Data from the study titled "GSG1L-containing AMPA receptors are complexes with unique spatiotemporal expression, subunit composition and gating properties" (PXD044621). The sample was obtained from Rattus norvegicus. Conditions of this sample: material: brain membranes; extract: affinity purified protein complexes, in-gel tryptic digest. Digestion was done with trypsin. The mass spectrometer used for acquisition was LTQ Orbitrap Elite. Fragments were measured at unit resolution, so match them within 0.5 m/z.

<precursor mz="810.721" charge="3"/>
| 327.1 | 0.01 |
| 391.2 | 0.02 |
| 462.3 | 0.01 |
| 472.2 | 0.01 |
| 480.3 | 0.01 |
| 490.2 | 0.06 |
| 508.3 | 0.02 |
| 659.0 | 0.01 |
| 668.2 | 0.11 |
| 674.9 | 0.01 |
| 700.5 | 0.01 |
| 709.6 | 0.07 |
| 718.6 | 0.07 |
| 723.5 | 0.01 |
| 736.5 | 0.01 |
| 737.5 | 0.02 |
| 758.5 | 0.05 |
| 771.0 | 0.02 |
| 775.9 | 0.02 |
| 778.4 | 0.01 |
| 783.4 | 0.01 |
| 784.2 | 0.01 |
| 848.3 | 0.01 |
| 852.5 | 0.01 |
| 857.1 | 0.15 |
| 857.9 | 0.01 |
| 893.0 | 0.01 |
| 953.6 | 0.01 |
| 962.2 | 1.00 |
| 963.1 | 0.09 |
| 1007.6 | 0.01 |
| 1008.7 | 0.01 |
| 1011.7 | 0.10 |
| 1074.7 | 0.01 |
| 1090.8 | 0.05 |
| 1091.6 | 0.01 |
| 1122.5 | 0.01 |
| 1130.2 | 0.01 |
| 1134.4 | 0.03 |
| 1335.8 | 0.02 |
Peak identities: [(857.1, "y15^2+"), (962.2, "y17^2+"), (1011.7, "y18^2+"), (1090.8, "y20^2+"), (508.3, "b5"), (718.6, "b7"), (490.2, "b5-H2O")]
What it could be:
1. YSGTVPLPGIHQSEDALC[+57.0215]TC[+57.0215]PK [fairly high, 90%]
Calculated monoisotopic mass: 2429.1355 Da; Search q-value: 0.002; Source protein: Abelson helper integration site 1 (Ahi1, A0A8I5ZQ93); Residues the ladder does not order: Y1-S2, G3-T4, P6-L7, P8-K22